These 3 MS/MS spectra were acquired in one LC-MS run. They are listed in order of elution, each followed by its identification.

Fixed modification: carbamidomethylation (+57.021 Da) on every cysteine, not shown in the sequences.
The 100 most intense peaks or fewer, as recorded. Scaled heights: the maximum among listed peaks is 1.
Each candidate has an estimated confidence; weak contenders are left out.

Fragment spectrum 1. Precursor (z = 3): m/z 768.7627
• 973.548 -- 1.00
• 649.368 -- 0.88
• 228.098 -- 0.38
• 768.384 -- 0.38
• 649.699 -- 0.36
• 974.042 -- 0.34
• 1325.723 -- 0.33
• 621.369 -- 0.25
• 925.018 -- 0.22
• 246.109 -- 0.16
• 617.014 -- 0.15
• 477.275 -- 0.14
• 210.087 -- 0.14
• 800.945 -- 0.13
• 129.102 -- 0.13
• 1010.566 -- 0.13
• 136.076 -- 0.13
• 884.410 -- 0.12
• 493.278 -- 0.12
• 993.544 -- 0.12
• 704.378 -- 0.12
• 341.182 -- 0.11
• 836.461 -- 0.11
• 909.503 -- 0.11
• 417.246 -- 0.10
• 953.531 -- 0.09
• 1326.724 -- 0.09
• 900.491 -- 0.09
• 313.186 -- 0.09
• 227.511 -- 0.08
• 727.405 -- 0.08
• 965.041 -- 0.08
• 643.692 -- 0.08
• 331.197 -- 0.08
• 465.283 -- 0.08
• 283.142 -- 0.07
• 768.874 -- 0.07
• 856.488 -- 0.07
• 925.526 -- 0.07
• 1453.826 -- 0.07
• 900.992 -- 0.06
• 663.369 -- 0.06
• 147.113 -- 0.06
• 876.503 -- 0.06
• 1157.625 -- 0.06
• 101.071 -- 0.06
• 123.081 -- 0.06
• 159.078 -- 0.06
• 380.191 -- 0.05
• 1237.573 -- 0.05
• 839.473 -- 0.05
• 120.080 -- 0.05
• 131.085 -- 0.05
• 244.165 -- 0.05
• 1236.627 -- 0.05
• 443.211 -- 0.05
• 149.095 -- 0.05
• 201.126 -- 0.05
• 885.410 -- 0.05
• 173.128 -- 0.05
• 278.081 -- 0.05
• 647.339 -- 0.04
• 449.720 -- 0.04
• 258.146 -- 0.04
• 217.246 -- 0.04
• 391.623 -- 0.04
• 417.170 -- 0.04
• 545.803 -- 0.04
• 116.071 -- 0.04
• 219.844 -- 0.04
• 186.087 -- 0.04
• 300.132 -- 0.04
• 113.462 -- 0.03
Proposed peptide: ASSLPPNALKPAFGPPDKVAAQK
Chance of being right: 0.99
Calculated monoisotopic mass: 2303.2638 Da | Mass error: +1.1 ppm | Protein: Cytochrome c oxidase subunit 13, mitochondrial (COX13, P32799) | Organism: Saccharomyces cerevisiae | Specificity: one end was not made by the enzyme | Order taken from the database: A1-S2, N7-L9, P11-A12, P16-V19, A20-Q22
Peak identities: 101.071 -> Q immonium | 120.080 -> F immonium | 129.102 -> y1-18 | 147.113 -> y1 | 159.078 -> b2 | 186.087 -> internal NA | 228.098 -> b3-18 | 246.109 -> b3 | 258.146 -> y2-17 | 283.142 -> internal PNA | 341.182 -> b4-18 | 380.191 -> internal PPNA | 417.246 -> y4 | 477.275 -> y9^2+ | 493.278 -> internal PPNAL | 621.369 -> internal PPNALK | 663.369 -> y13^2+ | 727.405 -> y14^2+ | 839.473 -> y8-17 | 856.488 -> y8 | 876.503 -> y17^2+ | 925.018 -> y18^2+ | 925.526 -> y18^2+ M+1 | 953.531 -> y9 | 965.041 -> y19-17^2+ | 973.548 -> y19^2+ | 974.042 -> y19^2+ M+1 | 993.544 -> y10-17 | 1010.566 -> y10 | 1157.625 -> y11 | 1325.723 -> y13 | 1326.724 -> y13 M+1 | 1453.826 -> y14

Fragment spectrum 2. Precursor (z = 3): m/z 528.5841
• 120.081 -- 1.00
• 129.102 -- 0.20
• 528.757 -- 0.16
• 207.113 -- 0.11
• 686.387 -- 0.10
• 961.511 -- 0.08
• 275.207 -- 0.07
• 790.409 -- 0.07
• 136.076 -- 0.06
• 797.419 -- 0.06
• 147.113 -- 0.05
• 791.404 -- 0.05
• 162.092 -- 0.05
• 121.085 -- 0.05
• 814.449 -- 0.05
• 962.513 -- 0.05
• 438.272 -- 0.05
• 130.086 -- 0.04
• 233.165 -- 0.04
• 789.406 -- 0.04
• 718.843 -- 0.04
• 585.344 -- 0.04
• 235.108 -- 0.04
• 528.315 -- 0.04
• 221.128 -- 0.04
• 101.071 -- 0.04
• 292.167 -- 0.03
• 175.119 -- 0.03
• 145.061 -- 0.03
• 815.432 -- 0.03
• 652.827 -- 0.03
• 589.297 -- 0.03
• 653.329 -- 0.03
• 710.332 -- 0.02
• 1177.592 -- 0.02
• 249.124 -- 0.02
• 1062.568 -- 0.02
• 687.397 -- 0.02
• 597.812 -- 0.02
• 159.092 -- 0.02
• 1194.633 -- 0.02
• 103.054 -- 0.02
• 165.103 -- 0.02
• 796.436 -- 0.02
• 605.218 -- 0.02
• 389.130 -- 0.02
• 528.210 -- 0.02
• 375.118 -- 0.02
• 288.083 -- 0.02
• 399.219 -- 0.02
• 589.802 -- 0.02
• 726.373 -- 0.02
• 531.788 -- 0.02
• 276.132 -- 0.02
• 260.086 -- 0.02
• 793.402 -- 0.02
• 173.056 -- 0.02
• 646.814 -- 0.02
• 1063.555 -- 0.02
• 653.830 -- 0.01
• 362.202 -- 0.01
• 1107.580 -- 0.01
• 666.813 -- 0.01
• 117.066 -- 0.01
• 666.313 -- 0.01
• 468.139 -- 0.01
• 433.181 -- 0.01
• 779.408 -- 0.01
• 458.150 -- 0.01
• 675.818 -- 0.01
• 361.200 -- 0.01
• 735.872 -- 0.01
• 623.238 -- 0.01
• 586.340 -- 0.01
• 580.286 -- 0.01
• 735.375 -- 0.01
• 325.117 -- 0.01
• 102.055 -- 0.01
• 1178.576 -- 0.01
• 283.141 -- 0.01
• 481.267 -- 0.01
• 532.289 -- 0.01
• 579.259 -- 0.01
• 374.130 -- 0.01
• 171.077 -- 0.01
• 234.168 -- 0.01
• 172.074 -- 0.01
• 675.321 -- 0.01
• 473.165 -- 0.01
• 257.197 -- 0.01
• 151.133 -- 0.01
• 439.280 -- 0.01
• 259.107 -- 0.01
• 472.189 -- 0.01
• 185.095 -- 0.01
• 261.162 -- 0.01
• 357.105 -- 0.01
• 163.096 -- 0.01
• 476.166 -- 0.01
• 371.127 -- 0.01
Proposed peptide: FSGN(+0.98)DTFQTFYKK
Chance of being right: 0.98
Calculated monoisotopic mass: 1582.7304 Da | Mass error: +0.1 ppm | Protein: Mitochondrial 2-oxodicarboxylate carrier 1 (ODC1, Q03028) | Organism: Saccharomyces cerevisiae | Order taken from the database: none
Peak identities: 101.071 -> Q immonium | 117.066 -> internal SG-28 | 120.081 -> F immonium | 121.085 -> F immonium M+1 | 129.102 -> y1-18 | 130.086 -> y1-17 | 136.076 -> Y immonium | 145.061 -> internal SG | 147.113 -> y1 | 173.056 -> internal GN(+0.98) | 207.113 -> a2 | 221.128 -> internal TF-28 | 235.108 -> b2 | 249.124 -> internal TF | 257.197 -> y2-18 | 260.086 -> internal SGN(+0.98) | 275.207 -> y2 | 288.083 -> internal GN(+0.98)D | 292.167 -> internal YK | 375.118 -> internal SGN(+0.98)D | 389.130 -> internal GN(+0.98)DT | 399.219 -> y6-17^2+ | 438.272 -> y3 | 481.267 -> y7^2+ | 531.788 -> y8^2+ | 532.289 -> y8^2+ M+1 | 580.286 -> y9-18^2+ | 585.344 -> y4 | 589.297 -> y9^2+ | 589.802 -> y9^2+ M+1 | 605.218 -> b6-18 | 623.238 -> b6 | 646.814 -> y10^2+ | 666.313 -> y11-18^2+ | 666.813 -> y11-17^2+ | 675.321 -> y11^2+ | 675.818 -> y11^2+ M+1 | 686.387 -> y5 | 687.397 -> y5 M+1 | 710.332 -> y12-17^2+ | 718.843 -> y12^2+ | 796.436 -> y6-18 | 797.419 -> y6-17 | 814.449 -> y6 | 961.511 -> y7 | 962.513 -> y7 M+1 | 1062.568 -> y8 | 1177.592 -> y9

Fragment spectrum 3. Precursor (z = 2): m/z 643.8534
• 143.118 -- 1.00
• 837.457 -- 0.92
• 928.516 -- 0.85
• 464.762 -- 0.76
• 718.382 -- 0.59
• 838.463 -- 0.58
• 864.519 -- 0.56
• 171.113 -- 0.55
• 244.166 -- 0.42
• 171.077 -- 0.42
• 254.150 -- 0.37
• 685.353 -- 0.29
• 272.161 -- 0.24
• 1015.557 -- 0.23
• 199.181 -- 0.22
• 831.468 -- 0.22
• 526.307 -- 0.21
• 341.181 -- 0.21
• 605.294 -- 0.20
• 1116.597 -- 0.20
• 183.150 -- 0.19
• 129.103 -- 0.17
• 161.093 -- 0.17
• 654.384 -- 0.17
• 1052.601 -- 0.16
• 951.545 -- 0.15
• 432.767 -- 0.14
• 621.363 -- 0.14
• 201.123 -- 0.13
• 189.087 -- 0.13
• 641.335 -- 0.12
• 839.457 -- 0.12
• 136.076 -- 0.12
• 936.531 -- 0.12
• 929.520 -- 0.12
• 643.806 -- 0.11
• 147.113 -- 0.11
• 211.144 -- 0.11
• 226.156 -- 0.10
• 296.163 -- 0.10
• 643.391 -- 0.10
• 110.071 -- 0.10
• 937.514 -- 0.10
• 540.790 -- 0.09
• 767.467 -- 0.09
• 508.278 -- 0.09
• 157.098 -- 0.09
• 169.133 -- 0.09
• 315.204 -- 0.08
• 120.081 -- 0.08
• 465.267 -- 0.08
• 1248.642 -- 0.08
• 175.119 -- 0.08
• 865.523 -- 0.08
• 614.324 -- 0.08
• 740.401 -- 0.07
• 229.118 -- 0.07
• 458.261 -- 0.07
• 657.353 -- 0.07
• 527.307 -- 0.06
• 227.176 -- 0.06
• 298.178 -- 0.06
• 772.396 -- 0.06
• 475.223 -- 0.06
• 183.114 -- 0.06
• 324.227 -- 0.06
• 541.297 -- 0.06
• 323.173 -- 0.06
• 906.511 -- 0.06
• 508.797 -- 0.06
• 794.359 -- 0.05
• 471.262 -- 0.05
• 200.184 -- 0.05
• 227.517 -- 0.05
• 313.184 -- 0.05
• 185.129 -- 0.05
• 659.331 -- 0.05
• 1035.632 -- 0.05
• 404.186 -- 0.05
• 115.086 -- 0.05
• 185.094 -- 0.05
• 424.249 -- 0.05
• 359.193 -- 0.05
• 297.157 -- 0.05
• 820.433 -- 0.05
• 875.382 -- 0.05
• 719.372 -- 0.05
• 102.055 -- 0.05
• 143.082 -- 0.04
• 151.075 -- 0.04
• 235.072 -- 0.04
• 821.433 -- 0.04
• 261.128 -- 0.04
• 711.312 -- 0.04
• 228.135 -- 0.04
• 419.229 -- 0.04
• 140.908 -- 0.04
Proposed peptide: GITSPILM(+15.99)E(+14.02)APK
Chance of being right: 0.90
Calculated monoisotopic mass: 1285.6952 Da | Mass error: -2.3 ppm | Protein: Mitochondrial 2-oxodicarboxylate carrier 1 (ODC1, Q03028) | Organism: Saccharomyces cerevisiae | Order taken from the database: G1-I2
Peak identities: 129.103 -> y1-18 | 143.118 -> a2 | 147.113 -> y1 | 157.098 -> internal SP-28 | 161.093 -> internal TS-28 | 171.077 -> internal TS-18 | 171.113 -> b2 | 183.150 -> internal PI-28 | 185.094 -> internal SP | 189.087 -> internal TS | 199.181 -> internal IL-28 | 200.184 -> internal IL-28 M+1 | 211.144 -> internal PI | 226.156 -> y2-18 | 227.176 -> internal IL | 244.166 -> y2 | 254.150 -> b3-18 | 261.128 -> internal LM(+15.99) | 272.161 -> b3 | 298.178 -> y3-17 | 315.204 -> y3 | 324.227 -> internal PIL | 341.181 -> b4-18 | 359.193 -> b4 | 404.186 -> internal LM(+15.99)E(+14.02) | 432.767 -> y8-64^2+ | 458.261 -> y4 | 464.762 -> y8^2+ | 465.267 -> y8^2+ M+1 | 471.262 -> internal PILM(+15.99) | 475.223 -> internal LM(+15.99)E(+14.02)A | 508.278 -> y9^2+ | 541.297 -> y5-64 | 605.294 -> y5 | 614.324 -> internal PILM(+15.99)E(+14.02) | 654.384 -> y6-64 | 718.382 -> y6 | 767.467 -> y7-64 | 831.468 -> y7 | 864.519 -> y8-64 | 865.523 -> y8-64 M+1 | 928.516 -> y8 | 929.520 -> y8 M+1 | 951.545 -> y9-64 | 1015.557 -> y9 | 1052.601 -> y10-64 | 1116.597 -> y10

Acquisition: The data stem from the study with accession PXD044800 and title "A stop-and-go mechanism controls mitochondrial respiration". Organism(s): Saccharomyces cerevisiae. The study asks how assembly of respiratory complex IV and ATP synthase (complex V) is coordinated in yeast mitochondria, identifying the protein Mra1 as a brake on complex IV assembly. Mitochondria from wild-type and knockout yeast were analysed by complexome profiling (blue-native gel slices) and by differential label-free proteomics of triplicate mitochondrial preparations. Mitochondria solubilised in digitonin for blue-native PAGE slices, or in Laemmli buffer for SDS-PAGE sections; in-gel tryptic digestion; nano-LC C18 reversed phase; Orbitrap Exploris 480, positive mode, data-dependent HCD MS/MS, label-free. Sample details: material: mitochondria. The proteins were cleaved with trypsin. Mass spectrometer used: Orbitrap Exploris 480.